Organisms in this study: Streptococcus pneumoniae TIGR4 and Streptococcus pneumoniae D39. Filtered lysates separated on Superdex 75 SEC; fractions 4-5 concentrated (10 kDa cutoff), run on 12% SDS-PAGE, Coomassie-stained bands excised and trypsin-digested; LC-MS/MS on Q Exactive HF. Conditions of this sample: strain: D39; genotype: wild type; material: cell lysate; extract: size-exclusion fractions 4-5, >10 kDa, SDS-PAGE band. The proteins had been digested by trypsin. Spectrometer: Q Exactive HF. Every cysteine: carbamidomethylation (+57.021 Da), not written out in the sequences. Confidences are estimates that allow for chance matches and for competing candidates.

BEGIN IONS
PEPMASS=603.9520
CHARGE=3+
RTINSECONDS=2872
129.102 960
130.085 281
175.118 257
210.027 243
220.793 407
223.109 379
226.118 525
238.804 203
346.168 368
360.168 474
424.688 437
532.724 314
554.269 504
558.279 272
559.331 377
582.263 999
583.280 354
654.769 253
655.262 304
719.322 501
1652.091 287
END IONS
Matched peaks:
129.102 y_1-H2O
130.085 y_1-NH3
360.168 b_5 2+
424.688 b_6 2+
532.724 b_8 2+
554.269 a_4
582.263 b_4
654.769 b_10 2+
719.322 b_5
ID: RDYFHETDEDINKK - strong, 90%
Mods: none; Formula: C78H116N22O28; Intensity explained: 54%; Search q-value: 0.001; Species: Streptococcus pneumoniae; Observed mass: 1808.834 Da